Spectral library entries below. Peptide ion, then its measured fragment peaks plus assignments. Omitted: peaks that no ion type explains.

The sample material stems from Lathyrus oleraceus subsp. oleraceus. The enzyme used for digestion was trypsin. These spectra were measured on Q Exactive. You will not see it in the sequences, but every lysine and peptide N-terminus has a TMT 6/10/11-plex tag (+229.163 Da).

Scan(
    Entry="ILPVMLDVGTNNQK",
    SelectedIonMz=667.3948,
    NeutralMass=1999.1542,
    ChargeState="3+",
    msms=[
    (230.170, 79, "whole tag"),
    (315.259, 21, "a1"),
    (343.254, 50, "b1"),
    (360.159, 7, "internal MLD"),
    (376.276, 50, "y1"),
    (428.343, 5, "a2"),
    (456.338, 92, "b2"),
    (487.308, 5, "y2-NH3"),
    (504.336, 13, "y2"),
    (553.390, 14, "b3"),
    (618.376, 19, "y3"),
    (624.466, 15, "a4"),
    (652.459, 100, "b4"),
    (715.395, 7, "y4-NH3"),
    (732.422, 9, "y4"),
    (755.504, 5, "a5"),
    (783.500, 46, "b5"),
    (873.464, 6, "y6-NH3"),
    (890.490, 15, "y6"),
    (1011.617, 30, "b7")
]
)
ID confidence: near certain, 99%

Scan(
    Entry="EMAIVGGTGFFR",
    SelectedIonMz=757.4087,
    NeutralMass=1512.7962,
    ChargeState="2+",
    msms=[
    (120.081, 62, "immonium F"),
    (175.119, 36, "y1"),
    (230.170, 100, "whole tag"),
    (305.160, 15, "y2-NH3"),
    (331.217, 26, "a1"),
    (359.212, 47, "b1"),
    (462.257, 7, "a2"),
    (490.253, 43, "b2"),
    (533.295, 24, "a3"),
    (561.290, 62, "b3"),
    (646.378, 8, "a4"),
    (674.374, 57, "b4"),
    (741.366, 13, "y7"),
    (773.443, 18, "b5"),
    (830.461, 10, "b6"),
    (840.435, 21, "y8"),
    (935.505, 8, "y9-H2O"),
    (953.522, 10, "y9"),
    (1024.561, 15, "y10"),
    (1045.559, 11, "b9"),
    (1155.601, 23, "y11"),
    (1513.801, 35, "parent")
]
)
ID confidence: near certain, 99%

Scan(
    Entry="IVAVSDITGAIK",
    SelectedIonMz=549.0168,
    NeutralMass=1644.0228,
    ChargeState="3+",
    msms=[
    (159.076, 10, "internal TG"),
    (197.128, 2, "internal IT-H2O"),
    (203.066, 4, "internal SD"),
    (215.139, 2, "internal IT"),
    (230.113, 5, "internal TGA"),
    (230.170, 40, "whole tag"),
    (315.259, 13, "a1"),
    (343.254, 31, "b1"),
    (376.275, 65, "y1"),
    (414.327, 3, "a2"),
    (442.322, 33, "b2"),
    (485.365, 4, "a3"),
    (489.359, 35, "y2"),
    (513.360, 80, "b3"),
    (560.397, 13, "y3"),
    (584.432, 4, "a4"),
    (612.427, 32, "b4"),
    (617.417, 39, "y4"),
    (681.449, 12, "b5-H2O"),
    (699.459, 17, "b5"),
    (718.465, 18, "y5"),
    (796.474, 7, "b6-H2O"),
    (814.487, 100, "b6")
]
)
ID confidence: near certain, 99%

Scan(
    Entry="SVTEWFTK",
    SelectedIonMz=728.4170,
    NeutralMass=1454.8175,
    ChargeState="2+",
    msms=[
    (120.081, 39, "immonium F"),
    (230.170, 100, "whole tag"),
    (317.202, 25, "b1"),
    (376.276, 20, "y1"),
    (388.275, 8, "a2"),
    (416.271, 14, "b2"),
    (477.324, 13, "y2"),
    (517.319, 13, "b3"),
    (618.367, 8, "a4"),
    (624.395, 10, "y3"),
    (628.348, 6, "b4-H2O"),
    (646.362, 35, "b4"),
    (804.446, 7, "a5"),
    (810.471, 7, "y4"),
    (832.438, 12, "b5"),
    (979.513, 9, "b6"),
    (1040.563, 9, "y6")
]
)
ID confidence: near certain, 99%

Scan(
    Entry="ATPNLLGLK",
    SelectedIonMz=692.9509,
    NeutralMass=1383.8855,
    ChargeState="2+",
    msms=[
    (230.170, 100, "whole tag"),
    (273.213, 31, "a1"),
    (301.207, 61, "b1"),
    (325.187, 18, "internal PNL"),
    (374.260, 30, "a2"),
    (376.276, 48, "y1"),
    (384.245, 5, "b2-H2O"),
    (402.255, 49, "b2"),
    (489.360, 14, "y2"),
    (546.382, 51, "y3"),
    (585.355, 6, "a4"),
    (613.351, 26, "b4"),
    (659.465, 33, "y4"),
    (698.440, 23, "a5"),
    (726.435, 23, "b5"),
    (772.548, 11, "y5"),
    (839.519, 15, "b6"),
    (896.538, 14, "b7"),
    (983.646, 32, "y7"),
    (1084.694, 8, "y8"),
    (1384.896, 47, "parent")
]
)
ID confidence: near certain, 99%

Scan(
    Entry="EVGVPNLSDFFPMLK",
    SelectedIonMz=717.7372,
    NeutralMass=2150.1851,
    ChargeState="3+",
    msms=[
    (120.081, 37, "immonium F"),
    (184.108, 3, "internal PN-CO"),
    (201.106, 10, "internal PM-CO"),
    (212.103, 26, "internal PN"),
    (229.100, 7, "internal PM"),
    (230.170, 31, "whole tag"),
    (325.187, 5, "internal PNL"),
    (331.218, 4, "a1"),
    (359.212, 15, "b1"),
    (376.276, 32, "y1"),
    (430.286, 5, "a2"),
    (458.282, 11, "b2"),
    (489.360, 32, "y2"),
    (515.303, 56, "b3"),
    (527.248, 8, "internal PNLSD"),
    (586.377, 35, "a4"),
    (614.371, 100, "b4"),
    (620.400, 20, "y3"),
    (825.467, 40, "b6"),
    (864.524, 3, "y5"),
    (1140.613, 11, "b9")
]
)
ID confidence: near certain, 99%